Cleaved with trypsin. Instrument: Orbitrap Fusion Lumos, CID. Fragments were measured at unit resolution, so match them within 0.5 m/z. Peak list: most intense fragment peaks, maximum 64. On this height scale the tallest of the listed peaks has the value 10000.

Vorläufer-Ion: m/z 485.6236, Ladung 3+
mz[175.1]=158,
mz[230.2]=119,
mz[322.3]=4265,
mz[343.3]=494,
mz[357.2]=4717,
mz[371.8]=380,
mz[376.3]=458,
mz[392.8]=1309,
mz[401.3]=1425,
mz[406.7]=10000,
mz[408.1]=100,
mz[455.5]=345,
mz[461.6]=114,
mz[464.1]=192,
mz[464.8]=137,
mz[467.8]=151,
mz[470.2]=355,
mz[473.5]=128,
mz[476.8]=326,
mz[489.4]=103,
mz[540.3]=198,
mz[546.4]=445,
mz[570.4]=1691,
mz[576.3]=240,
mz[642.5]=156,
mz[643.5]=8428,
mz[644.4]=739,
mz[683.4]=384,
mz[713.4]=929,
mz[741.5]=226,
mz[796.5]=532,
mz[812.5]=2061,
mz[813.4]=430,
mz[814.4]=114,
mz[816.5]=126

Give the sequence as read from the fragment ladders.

Neutral mass 1453.849 Da (precursor m/z 485.6236, 3+).

y fragments, read from the C-terminus, starting with one water and one proton (19.018):
y1 376.3: +357.3 = K(+229.16)
y2 489.4: +113.1 = L/I
y3 546.4: +57.0 = G
y4 643.5: +97.1 = P
Interval from the last y ion to the full peptide (MH+): 811.4 = a gap (residues unknown)

b ladder (N-terminus first), start = proton (1.007):
b(n) 576.3: +575.3 = possibly C(+57.02) + W, after taking off the terminal +229.16 (order not shown)
b(n) 713.4: +137.1 = H
b(n) 812.5: +99.1 = V

Combined: <575.3>HVPGLK[TMT6plex]. These steps give only the mass of each gap. Mass does not tell L from I, so L stands for either.

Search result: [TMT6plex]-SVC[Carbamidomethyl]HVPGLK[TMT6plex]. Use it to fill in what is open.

575.3: [TMT6plex]-SVC[Carbamidomethyl], 575.294 by calculation
Whole peptide: calculated 1453.848 Da, measured 1453.849.

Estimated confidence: 99%
What each peak is:
* 322.3 = y(4)++
* 357.2 = b(4)++
* 371.8 = y(5)++
* 376.3 = y(1)+
* 406.7 = b(5)++
* 455.5 = b(6)++
* 489.4 = y(2)+
* 546.4 = y(3)+
* 576.3 = b(3)+
* 643.5 = y(4)+
* 644.4 = y(4)+ isotope
* 713.4 = b(4)+
* 812.5 = b(5)+
* 813.4 = b(5)+ isotope